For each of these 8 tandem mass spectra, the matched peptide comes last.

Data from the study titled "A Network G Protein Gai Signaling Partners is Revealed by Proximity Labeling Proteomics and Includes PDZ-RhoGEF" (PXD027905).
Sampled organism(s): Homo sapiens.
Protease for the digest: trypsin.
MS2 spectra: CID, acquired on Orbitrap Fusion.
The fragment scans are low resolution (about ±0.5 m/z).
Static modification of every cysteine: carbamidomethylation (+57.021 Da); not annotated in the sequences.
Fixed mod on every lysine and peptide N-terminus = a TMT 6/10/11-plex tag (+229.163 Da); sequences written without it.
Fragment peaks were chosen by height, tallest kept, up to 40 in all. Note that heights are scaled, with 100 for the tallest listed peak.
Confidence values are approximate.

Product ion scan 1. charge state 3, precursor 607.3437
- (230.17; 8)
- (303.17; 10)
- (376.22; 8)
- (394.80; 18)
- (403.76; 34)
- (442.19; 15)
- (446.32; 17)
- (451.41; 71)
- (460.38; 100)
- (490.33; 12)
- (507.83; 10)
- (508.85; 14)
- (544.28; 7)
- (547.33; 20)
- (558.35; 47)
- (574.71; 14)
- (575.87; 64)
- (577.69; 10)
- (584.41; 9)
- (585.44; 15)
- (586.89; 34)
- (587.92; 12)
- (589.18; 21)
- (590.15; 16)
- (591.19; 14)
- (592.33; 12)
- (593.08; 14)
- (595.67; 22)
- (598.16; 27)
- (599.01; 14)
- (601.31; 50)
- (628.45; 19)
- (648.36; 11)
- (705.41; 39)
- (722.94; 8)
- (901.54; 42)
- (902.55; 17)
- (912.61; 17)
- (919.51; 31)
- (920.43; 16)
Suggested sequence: HSHSQLPVGTGNK
Probability: 99%
Molecular formula: C73[13C]8H132N22[15N]2O23 | Intensity explained: 62% | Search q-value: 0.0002 | Species: Homo sapiens | Order not fixed by the main ion series: H1-Q5
Ions assigned: 376.22 -> y1, 403.76 -> b5^2, 451.41 -> y7^2, 460.38 -> b6^2, 490.33 -> y2, 507.83 -> y8^2, 508.85 -> b7^2, 547.33 -> y3, 558.35 -> b8^2, 586.89 -> b9^2, 601.31 -> prec-H2O^3, 628.45 -> b10-H2O^2, 648.36 -> y4, 705.41 -> y5, 722.94 -> b12^2, 901.54 -> y7, 902.55 -> y7 M+1, 919.51 -> b6, 920.43 -> b6 M+1

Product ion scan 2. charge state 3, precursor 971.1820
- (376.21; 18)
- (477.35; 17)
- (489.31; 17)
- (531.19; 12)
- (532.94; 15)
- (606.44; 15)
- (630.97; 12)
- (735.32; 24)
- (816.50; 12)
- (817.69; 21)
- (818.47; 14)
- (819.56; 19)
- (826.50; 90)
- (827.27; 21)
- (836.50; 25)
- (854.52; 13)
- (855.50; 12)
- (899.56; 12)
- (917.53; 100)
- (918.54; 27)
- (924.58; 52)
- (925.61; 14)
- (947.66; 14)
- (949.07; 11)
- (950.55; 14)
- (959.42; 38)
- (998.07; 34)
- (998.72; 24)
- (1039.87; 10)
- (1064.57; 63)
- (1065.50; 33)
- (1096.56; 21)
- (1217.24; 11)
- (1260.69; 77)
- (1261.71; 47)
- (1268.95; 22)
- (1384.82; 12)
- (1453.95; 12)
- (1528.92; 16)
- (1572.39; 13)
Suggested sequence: SMEQIVFPVPGICQFLTEETK
Probability: 99%
Molecular formula: C126[13C]8H213N27[15N]2O38S2 | Intensity explained: 69% | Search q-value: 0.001 | Species: Homo sapiens | Order not fixed by the main ion series: S1-V6, P8-V9, P10-I12, C13-Q14, F15-L16
Ions assigned: 376.21 -> y1, 477.35 -> y2, 532.94 -> b7^2, 606.44 -> y3, 630.97 -> b9^2, 735.32 -> y4, 826.50 -> y12^2, 836.50 -> y5, 899.56 -> b14-H2O^2 or b6-H2O, 917.53 -> b6, 918.54 -> b6 M+1, 924.58 -> y14^2, 998.07 -> y15^2, 1064.57 -> b7, 1065.50 -> b7 M+1, 1096.56 -> y7, 1260.69 -> b9, 1261.71 -> b9 M+1, 1268.95 -> b20^2, 1384.82 -> y9

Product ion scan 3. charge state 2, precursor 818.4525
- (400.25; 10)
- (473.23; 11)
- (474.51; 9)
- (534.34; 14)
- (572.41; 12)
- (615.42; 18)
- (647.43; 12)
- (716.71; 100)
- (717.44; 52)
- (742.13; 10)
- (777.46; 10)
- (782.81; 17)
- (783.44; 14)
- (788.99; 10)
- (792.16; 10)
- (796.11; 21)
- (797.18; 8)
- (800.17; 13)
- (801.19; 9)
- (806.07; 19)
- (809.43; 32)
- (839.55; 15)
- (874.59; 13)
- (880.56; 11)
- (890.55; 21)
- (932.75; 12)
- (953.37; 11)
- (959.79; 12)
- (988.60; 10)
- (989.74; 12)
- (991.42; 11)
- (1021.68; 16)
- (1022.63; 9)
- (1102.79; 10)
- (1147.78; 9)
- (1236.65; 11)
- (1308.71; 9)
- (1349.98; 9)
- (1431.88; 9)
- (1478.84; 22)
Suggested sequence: GISQFQVLGSQSR
Probability: 99%
Molecular formula: C68[13C]4H119N20[15N]O22 | Intensity explained: 28% | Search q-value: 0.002 | Species: Homo sapiens | Order not fixed by the main ion series: G1-I2, S3-Q4, G9-R13
Ions assigned: 400.25 -> b2, 534.34 -> y5, 615.42 -> b4, 647.43 -> y6, 809.43 -> prec-H2O^2, 874.59 -> y8, 890.55 -> b6, 989.74 -> b7, 1021.68 -> y9, 1022.63 -> y9 M+1, 1102.79 -> b8, 1236.65 -> y11

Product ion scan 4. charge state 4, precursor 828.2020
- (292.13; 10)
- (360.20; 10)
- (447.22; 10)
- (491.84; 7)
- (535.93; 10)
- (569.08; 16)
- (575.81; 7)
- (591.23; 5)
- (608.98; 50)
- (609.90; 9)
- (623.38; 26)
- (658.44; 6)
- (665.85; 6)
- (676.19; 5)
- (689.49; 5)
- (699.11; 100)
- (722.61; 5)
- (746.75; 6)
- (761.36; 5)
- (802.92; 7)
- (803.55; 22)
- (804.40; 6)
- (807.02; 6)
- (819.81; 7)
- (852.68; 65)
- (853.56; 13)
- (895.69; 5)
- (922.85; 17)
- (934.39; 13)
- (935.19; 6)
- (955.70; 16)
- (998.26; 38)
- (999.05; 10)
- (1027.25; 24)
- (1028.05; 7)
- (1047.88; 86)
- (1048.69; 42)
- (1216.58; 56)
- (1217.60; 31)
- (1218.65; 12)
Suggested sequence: AGKPGLPAPDELVYQVPQSTQEVSGAGR
Probability: 90%
Molecular formula: C140[13C]8H239N37[15N]2O46 | Intensity explained: 50% | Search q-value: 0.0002 | Species: Homo sapiens | Order not fixed by the main ion series: A1-L6, P7-A8, P9-E11, P17-V23, G25-R28
Ions assigned: 360.20 -> y4, 447.22 -> y5, 491.84 -> b6^2, 575.81 -> b8^2, 608.98 -> y12^2, 722.61 -> y14^2, 746.75 -> b11^2, 802.92 -> b12^2, 852.68 -> b13^2, 934.39 -> b14^2, 998.26 -> b15^2, 1047.88 -> b16^2, 1216.58 -> y12, 1217.60 -> y12 M+1

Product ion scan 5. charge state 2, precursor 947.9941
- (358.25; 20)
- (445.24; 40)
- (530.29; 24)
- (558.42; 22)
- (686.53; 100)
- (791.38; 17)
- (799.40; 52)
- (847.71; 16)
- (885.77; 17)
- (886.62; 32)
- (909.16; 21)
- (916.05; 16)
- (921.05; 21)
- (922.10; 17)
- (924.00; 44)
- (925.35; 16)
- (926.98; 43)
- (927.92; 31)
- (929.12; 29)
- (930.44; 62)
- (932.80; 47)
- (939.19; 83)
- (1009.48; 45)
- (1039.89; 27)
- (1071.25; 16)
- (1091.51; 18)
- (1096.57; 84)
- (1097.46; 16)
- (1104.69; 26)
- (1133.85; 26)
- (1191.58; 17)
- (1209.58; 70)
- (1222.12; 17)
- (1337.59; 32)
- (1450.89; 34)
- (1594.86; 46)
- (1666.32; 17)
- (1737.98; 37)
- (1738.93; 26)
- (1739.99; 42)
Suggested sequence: AGSLQLSSMSAGNSSLR
Probability: 99%
Molecular formula: C74[13C]4H136N23[15N]O28S | Intensity explained: 56% | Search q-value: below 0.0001 | Species: Homo sapiens | Order not fixed by the main ion series: S8-M9, S10-R17
Ions assigned: 358.25 -> b2, 445.24 -> b3, 530.29 -> a4, 558.42 -> b4, 686.53 -> b5, 791.38 -> y8, 799.40 -> b6, 886.62 -> b7, 939.19 -> prec-H2O^2, 1009.48 -> y10, 1096.57 -> y11, 1097.46 -> y11 M+1, 1104.69 -> b9, 1191.58 -> b10 or y12-H2O, 1209.58 -> y12, 1337.59 -> y13, 1450.89 -> y14, 1594.86 -> y16

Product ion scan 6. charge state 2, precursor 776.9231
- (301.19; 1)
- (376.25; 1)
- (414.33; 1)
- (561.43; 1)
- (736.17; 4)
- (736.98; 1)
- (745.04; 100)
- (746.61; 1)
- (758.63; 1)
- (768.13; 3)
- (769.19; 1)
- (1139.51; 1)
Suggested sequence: ALSM(ox)NTENAK
Probability: 90%
Molecular formula: C59[13C]8H115N15[15N]2O22S | Intensity explained: 7% | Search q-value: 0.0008 | Order not fixed by the main ion series: S3-E7, N8-A9
Ions assigned: 301.19 -> b1, 376.25 -> y1, 414.33 -> b2, 561.43 -> y3, 768.13 -> prec-H2O^2

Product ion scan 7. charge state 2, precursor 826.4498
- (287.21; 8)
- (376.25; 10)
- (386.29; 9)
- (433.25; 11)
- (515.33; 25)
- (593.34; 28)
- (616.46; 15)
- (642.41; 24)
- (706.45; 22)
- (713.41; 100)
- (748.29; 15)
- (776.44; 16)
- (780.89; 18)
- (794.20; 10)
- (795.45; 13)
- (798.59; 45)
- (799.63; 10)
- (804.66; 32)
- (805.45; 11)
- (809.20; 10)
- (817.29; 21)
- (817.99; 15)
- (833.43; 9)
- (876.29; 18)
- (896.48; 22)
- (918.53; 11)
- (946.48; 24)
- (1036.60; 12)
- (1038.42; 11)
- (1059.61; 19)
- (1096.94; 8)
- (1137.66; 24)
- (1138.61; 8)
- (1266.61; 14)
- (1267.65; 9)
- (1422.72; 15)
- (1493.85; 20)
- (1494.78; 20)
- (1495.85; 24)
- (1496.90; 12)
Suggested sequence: GVETCGILCGK
Probability: 99%
Molecular formula: C64[13C]8H124N16[15N]2O21S2 | Intensity explained: 39% | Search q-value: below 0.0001 | Species: Homo sapiens | Order not fixed by the main ion series: none
Ions assigned: 287.21 -> b1, 376.25 -> y1, 386.29 -> b2, 433.25 -> y2, 515.33 -> b3, 593.34 -> y3, 616.46 -> b4, 706.45 -> y4, 776.44 -> b5, 817.29 -> prec-H2O^2, 833.43 -> b6, 918.53 -> a7, 946.48 -> b7, 1036.60 -> y7, 1059.61 -> b8, 1137.66 -> y8, 1138.61 -> y8 M+1, 1266.61 -> y9, 1267.65 -> y9 M+1

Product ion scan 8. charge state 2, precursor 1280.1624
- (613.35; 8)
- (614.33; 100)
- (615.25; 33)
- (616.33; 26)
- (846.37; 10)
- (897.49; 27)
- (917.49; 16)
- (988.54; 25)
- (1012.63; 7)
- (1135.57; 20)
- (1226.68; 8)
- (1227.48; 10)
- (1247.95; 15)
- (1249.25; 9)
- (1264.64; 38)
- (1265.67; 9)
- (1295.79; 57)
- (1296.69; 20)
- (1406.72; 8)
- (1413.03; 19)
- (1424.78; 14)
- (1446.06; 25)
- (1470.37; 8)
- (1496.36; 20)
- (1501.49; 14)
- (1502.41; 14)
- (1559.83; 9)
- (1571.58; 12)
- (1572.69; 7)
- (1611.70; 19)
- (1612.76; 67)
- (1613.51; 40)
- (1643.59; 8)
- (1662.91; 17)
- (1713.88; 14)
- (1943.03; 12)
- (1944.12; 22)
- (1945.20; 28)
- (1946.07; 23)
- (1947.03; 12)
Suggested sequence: NSVTGGTAAFEPSVDYCVVK
Probability: 90%
Molecular formula: C107[13C]8H181N25[15N]2O36S | Intensity explained: 50% | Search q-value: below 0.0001 | Species: Homo sapiens | Order not fixed by the main ion series: N1-T7, P12-V14, Y16-K20
Ions assigned: 613.35 -> b4-H2O, 614.33 -> b4-NH3, 615.25 -> b4-NH3 M+1, 846.37 -> b7, 897.49 -> y5, 917.49 -> b8, 988.54 -> b9, 1012.63 -> y6, 1135.57 -> b10, 1264.64 -> b11, 1265.67 -> b11 M+1, 1295.79 -> y9, 1296.69 -> y9 M+1, 1406.72 -> y10-H2O, 1424.78 -> y10, 1662.91 -> b15, 1713.88 -> y13